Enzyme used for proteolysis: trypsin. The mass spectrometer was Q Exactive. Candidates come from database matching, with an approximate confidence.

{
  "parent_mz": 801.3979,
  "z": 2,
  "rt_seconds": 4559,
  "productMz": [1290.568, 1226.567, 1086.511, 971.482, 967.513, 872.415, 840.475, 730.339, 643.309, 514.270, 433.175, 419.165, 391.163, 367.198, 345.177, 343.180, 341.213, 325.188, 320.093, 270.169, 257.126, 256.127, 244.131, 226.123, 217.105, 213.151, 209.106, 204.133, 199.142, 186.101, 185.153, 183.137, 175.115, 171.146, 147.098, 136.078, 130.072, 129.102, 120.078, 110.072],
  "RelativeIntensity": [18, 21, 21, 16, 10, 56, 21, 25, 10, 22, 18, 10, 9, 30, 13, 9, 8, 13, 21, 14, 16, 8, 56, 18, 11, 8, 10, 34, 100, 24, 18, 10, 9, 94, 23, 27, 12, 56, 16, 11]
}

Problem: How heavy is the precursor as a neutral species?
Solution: The expression (m/z − 1.00728) × 2 evaluates to 1600.781 Da.

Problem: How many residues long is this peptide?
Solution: Residue count: 15.

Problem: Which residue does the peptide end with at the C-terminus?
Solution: K, that is, lysine.

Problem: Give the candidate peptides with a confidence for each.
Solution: VVIGM[Oxidation]DVAASEFYGK [very strong, 99%]

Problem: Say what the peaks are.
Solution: y1-H2O (129.10); immonium Y (136.08); b2 (199.14); y2 (204.13); GM[Oxidation]D internal (320.09); y3 (367.20); IGM[Oxidation]D internal (433.18); y4 (514.27); y5 (643.31); y6 (730.34); y8 (872.42); y9 (971.48); y10 (1086.51); y12-CH4SO (1226.57); y12 (1290.57)

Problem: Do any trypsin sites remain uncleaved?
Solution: Count: 0.